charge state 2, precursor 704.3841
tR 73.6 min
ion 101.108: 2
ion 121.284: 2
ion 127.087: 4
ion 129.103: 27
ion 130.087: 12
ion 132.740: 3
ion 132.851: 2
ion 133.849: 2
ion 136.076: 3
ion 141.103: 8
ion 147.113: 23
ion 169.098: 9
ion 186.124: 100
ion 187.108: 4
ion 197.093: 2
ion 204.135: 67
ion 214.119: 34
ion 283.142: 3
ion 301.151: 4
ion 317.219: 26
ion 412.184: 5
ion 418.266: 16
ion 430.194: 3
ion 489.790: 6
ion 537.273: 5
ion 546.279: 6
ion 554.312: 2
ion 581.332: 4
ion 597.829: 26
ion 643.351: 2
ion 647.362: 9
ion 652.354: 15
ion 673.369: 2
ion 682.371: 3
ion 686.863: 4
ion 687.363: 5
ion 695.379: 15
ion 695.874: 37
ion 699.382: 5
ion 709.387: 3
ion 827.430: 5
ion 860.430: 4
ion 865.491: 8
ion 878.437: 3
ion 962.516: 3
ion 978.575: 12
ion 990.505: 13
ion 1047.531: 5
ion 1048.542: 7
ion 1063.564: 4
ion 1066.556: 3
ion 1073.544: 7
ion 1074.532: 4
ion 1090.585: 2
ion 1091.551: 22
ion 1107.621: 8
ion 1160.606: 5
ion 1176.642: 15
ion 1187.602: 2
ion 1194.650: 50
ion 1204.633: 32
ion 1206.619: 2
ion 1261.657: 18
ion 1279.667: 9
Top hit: NVSEIRQYTLGK (confidence 99%)
Elemental formula: C61H102N18O20; Backbone bonds with an ion: 11 of 11; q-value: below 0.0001; Taxon: Mus musculus; Measured neutral mass: 1406.754 Da; Stretches of unproven order: none
Ion assignments: imm. K (101.108), y1-18 (129.103), y1-17 (130.087), imm. Y (136.076), y1 (147.113), a2 (186.124), y2-17 (187.108), b2-17 (197.093), y2 (204.135), b2 (214.119), b3-18 (283.142), b3 (301.151), y3 (317.219), b4-18 (412.184), y4 (418.266), b4 (430.194), y8^2+ (489.790), b9-18^2+ (537.273), b9^2+ (546.279), y9^2+ (554.312), y5 (581.332), y10^2+ (597.829), y11^2+ (647.362), prec-18^2+ (695.379), prec-17^2+ (695.874), b6 (699.382), y6 (709.387), y7 (865.491), y8 (978.575), b8 (990.505), b9-18 (1073.544), b9-17 (1074.532), y9-17 (1090.585), b9 (1091.551), y9 (1107.621), y10-18 (1176.642), b10-17 (1187.602), y10 (1194.650), b10 (1204.633), b11 (1261.657)

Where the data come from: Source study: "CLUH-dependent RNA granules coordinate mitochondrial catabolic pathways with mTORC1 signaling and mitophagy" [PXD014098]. The specimen is from Mus musculus. Recorded for this sample: material: primary hepatocytes; genotype: liver-specific Cluh knockout. Proteolysis was carried out with trypsin. Peptides were fragmented with HCD and the spectra were recorded on Q Exactive.